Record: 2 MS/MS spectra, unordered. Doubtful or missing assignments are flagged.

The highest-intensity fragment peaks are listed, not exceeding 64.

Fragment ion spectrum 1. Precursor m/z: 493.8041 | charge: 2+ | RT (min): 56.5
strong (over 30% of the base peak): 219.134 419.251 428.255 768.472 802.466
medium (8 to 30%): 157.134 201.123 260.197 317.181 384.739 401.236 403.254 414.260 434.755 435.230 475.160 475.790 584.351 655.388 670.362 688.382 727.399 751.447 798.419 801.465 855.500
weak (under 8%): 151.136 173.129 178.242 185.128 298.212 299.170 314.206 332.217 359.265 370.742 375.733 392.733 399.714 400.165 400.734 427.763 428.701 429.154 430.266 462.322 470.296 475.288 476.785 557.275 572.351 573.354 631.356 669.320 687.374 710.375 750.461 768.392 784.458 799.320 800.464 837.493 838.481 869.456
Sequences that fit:
1. LADKRTVAL, probability 0.60
2. VTIRNISAL, probability 0.15
Ions assigned (first sequence):
b4+	428.255
b8-H2O++	419.251
y7+	802.466
b5+	584.351
b8+	855.500
y4+	403.254
a2+	157.134
b8-H2O+	837.493
b2+	185.128
b7+	784.458
b7++	392.733
b8-NH3+	838.481

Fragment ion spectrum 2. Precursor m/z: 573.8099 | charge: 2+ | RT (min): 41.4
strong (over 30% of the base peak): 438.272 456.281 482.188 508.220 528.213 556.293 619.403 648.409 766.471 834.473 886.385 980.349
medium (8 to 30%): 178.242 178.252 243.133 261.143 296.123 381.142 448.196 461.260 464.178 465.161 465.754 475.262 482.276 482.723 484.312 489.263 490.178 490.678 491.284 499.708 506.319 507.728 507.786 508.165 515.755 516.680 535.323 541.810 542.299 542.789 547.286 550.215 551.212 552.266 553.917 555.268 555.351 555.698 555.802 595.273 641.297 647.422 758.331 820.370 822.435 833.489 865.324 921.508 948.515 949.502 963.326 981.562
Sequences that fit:
1. HRVLIFSQM(ox), probability 0.75
2. HRVLLFSQM(ox), probability 0.25
Ions assigned (first sequence):
b5+	619.403
b6+	766.471
y4+	528.213
b4+	506.319
prec-CH4SO++	541.810
b8+	981.562
b8++	491.284
y3+	381.142
b8-H2O++	482.276
y5+	641.297
Probable co-eluting peptide: QPVKVLGENY, 2+, precursor 573.81. Ions: y2+ 296.123, y4+ 482.188, y5+ 595.273, y7+ 822.435, y8+ 921.508

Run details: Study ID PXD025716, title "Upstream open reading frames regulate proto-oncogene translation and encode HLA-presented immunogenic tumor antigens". This sample is of Homo sapiens origin. Digestion enzyme: none used. The method of fragmentation was CID.